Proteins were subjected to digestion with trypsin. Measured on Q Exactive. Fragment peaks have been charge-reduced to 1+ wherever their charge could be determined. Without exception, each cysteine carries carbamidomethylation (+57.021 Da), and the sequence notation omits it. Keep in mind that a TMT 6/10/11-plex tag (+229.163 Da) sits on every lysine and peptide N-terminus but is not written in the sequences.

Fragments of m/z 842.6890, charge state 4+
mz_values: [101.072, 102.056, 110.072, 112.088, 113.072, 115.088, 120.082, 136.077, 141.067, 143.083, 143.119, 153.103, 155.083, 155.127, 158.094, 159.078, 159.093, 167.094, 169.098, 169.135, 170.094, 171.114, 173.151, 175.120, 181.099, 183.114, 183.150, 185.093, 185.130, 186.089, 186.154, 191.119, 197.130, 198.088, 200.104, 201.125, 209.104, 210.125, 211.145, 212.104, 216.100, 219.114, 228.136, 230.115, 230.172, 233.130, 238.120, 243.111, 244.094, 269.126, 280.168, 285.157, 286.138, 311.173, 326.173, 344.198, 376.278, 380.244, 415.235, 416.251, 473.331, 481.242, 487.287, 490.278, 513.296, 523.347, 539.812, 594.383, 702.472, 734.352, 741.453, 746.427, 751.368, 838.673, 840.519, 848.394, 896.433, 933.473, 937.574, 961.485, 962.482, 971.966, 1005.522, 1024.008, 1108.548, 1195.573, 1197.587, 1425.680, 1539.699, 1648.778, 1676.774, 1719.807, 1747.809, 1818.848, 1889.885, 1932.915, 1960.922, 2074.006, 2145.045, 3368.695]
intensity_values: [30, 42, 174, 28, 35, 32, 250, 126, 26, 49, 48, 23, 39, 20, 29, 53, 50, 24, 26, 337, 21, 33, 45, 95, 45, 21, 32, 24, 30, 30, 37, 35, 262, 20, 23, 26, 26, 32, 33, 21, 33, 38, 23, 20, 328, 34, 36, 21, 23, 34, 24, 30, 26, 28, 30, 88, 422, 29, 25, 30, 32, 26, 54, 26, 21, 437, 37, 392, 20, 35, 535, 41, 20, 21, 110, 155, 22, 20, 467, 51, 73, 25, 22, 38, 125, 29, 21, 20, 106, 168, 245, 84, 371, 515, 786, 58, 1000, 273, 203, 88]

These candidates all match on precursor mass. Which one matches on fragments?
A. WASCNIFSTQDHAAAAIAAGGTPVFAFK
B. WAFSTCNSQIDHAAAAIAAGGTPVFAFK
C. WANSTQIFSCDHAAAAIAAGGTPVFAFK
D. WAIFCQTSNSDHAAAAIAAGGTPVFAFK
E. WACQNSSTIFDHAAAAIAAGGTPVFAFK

Candidate A. Matched ions (b and y): 20 for A, 17 for B, 17 for C, 17 for D and 17 for E.

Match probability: 99%
Explained peaks:
376.278 → y1
523.347 → y2
594.383 → y3
741.453 → y4
840.519 → y5
937.574 → y6
416.251 → b1
487.287 → b2
734.352 → b4
848.394 → b5
961.485 → b6
1108.548 → b7
1195.573 → b8
1676.774 → b12
1747.809 → b13
1818.848 → b14
1889.885 → b15
1960.922 → b16
2074.006 → b17
2145.045 → b18
539.812 → y8-NH3²⁺
971.966 → b16-H2O²⁺
1648.778 → a12
1719.807 → a13
115.088 → int. AA-CO
141.067 → int. AS-H2O
143.083 → int. AA
159.078 → int. AS
169.135 → int. PV-CO
185.130 → int. AI
186.089 → int. AGG
191.119 → int. FA-CO
197.130 → int. PV
198.088 → int. GGT-H2O
200.104 → int. AAG
209.104 → int. HA
212.104 → int. TQ-H2O
216.100 → int. GGT
219.114 → int. FA
228.136 → int. NI
230.115 → int. TQ
244.094 → int. QD
285.157 → int. AAAA
344.198 → int. PVF
415.235 → int. PVFA
101.072 → Q immonium
110.072 → H immonium
120.082 → F immonium
159.093 → W immonium
230.172 → cleaved tag